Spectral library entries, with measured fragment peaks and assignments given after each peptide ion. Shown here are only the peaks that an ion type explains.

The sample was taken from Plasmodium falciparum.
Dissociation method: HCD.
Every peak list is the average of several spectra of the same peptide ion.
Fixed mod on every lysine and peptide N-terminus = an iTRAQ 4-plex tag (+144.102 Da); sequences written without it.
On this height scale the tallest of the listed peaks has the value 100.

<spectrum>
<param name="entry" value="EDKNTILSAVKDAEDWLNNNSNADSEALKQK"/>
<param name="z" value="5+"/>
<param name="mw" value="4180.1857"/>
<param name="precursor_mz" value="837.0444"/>
<Mz>1124.599 1031.559 974.049 910.972 902.465 875.593 874.005 854.457 853.951 845.446 804.559 797.431 796.931 740.409 739.909 696.391 691.475 688.041 639.371 603.854 586.335 551.823 546.338 495.281 438.739 429.732 291.215 229.093 215.139 159.092 145.108</Mz>
<intensity>30 100 22 41 39 20 24 24 18 20 18 28 26 43 42 32 23 64 32 24 24 46 56 49 49 26 65 20 18 70 32</intensity>
<annotation>"b16^2+" "b15^2+" "b14^2+" "y14^2+" "y14-NH3^2+" "y5" "b12^2+" "y13^2+ iso1" "y13^2+" "y13-NH3^2+" "y4" "y12^2+ iso1" "y12^2+" "y11^2+ iso1" "y11^2+" "y10^2+" "y3" "b15^3+" "y9^2+" "y8^2+" "b8-H2O^2+" "b7^2+" "y7^2+" "b6^2+" "b5^2+" "b5-H2O^2+" "y1" "NN internal" "TI internal" "immonium W" "whole tag"</annotation>
</spectrum>
Match confidence: high, 99%

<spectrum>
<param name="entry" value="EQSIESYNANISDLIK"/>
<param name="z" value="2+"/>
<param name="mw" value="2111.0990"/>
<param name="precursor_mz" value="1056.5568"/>
<Mz>1131.644 1095.513 1017.613 963.455 832.530 818.406 800.393 731.372 719.447 632.412 602.327 584.319 574.334 517.385 489.244 471.233 404.301 402.212 291.216 274.153 246.157 243.135 228.135 216.099 215.140 201.124 145.108 136.076</Mz>
<intensity>10 8 9 10 9 16 12 32 22 8 19 25 13 33 36 31 32 19 100 24 11 15 8 8 10 9 27 34</intensity>
<annotation>"y9" "b8" "y8" "b7-H2O" "y6" "b6" "b6-H2O" "b5" "y5" "y4" "b4" "b4-H2O" "a4" "y3" "b3" "b3-H2O" "y2" "b2" "y1" "b1" "a1" "IE internal" "NI internal" "QS internal" "IE-CO internal" "SI internal" "whole tag" "immonium Y"</annotation>
</spectrum>
Match confidence: high, 99%

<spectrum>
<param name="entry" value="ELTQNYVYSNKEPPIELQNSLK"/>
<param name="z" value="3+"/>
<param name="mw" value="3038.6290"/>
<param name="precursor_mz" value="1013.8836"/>
<Mz>1383.750 1327.207 1282.752 1265.731 1212.664 1185.701 1074.102 1024.569 1007.880 992.521 975.568 943.039 927.979 893.451 879.454 870.942 870.445 865.455 846.519 814.932 733.434 730.387 716.411 641.879 616.343 605.376 603.324 598.333 593.353 588.350 491.333 488.285 470.274 437.240 404.300 387.237 291.216 274.152 246.157 145.107 136.076</Mz>
<intensity>7 8 72 7 7 16 11 18 26 24 13 11 12 31 100 18 9 27 13 27 14 35 8 72 24 21 10 10 7 7 15 15 20 9 14 26 38 33 15 15 11</intensity>
<annotation>"y21^2+" "y20^2+" "y10" "y10-NH3" "y18^2+" "y9" "y16^2+" "y15^2+" "precursor-H2O^3+" "b7" "y7" "y14^2+" "b13^2+" "b6" "b12^2+" "b12-NH3^2+" "b12-H2O^2+" "a6" "y6" "b11^2+" "y5" "b5" "y5-NH3" "y10^2+" "b4" "y4" "SNKE internal" "b4-H2O" "y9^2+" "y4-NH3" "y3" "b3" "b3-H2O" "EPPI internal" "y2" "b2" "y1" "b1" "a1" "whole tag" "immonium Y"</annotation>
</spectrum>
Match confidence: high, 99%

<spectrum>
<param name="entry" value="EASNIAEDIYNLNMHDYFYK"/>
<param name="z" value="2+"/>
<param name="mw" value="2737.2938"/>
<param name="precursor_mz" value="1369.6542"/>
<Mz>1459.707 1261.573 1147.546 1087.536 974.454 879.437 764.411 730.388 659.348 631.353 601.351 546.265 528.255 518.271 454.279 432.222 414.210 291.215 274.154 145.108</Mz>
<intensity>9 11 11 13 46 20 28 23 70 27 18 100 14 10 33 13 13 50 23 9</intensity>
<annotation>"b12-H2O" "y8" "y7" "b9" "b8" "y5" "y4" "b6" "b5" "a5" "y3" "b4" "b4-H2O" "a4" "y2" "b3" "b3-H2O" "y1" "b1" "whole tag"</annotation>
</spectrum>
Match confidence: high, 99%

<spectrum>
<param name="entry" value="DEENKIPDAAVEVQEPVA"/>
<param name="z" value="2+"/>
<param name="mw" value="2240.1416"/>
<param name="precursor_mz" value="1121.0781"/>
<Mz>1599.806 1371.702 1300.663 1229.625 1017.547 989.552 904.463 886.452 876.469 849.945 800.410 735.889 686.354 677.846 677.348 650.836 645.333 632.265 583.273 525.268 518.223 500.333 454.230 389.180 357.178 355.162 339.167 337.152 300.156 286.176 284.124 260.136 258.109 240.099 229.119 228.135 213.087 211.108 201.124 197.129 189.124 169.134 145.108</Mz>
<intensity>4 8 6 14 90 16 91 4 23 7 61 37 100 5 4 51 8 10 16 5 9 4 12 7 10 25 7 5 4 58 14 8 15 6 9 11 6 7 5 52 20 58 12</intensity>
<annotation>"b12" "b10" "b9" "b8" "b6" "a6" "b5" "b5-H2O" "a5" "b13^2+" "b12^2+" "b11^2+" "b10^2+" "b10-NH3^2+" "b10-H2O^2+" "b9^2+" "EENK internal" "b4" "PDAAVE internal" "y5-H2O" "b3" "NKI internal" "VQEP internal" "b2" "EVQ internal" "QEP internal" "EVQ-H2O internal" "QEP-H2O internal" "AVE internal" "y3" "PDA internal" "b1" "QE internal" "QE-H2O internal" "VE internal" "VQ internal" "PD internal" "VE-H2O internal" "VE-CO internal" "PV internal" "y2" "PV-CO internal" "whole tag"</annotation>
</spectrum>
Match confidence: high, 99%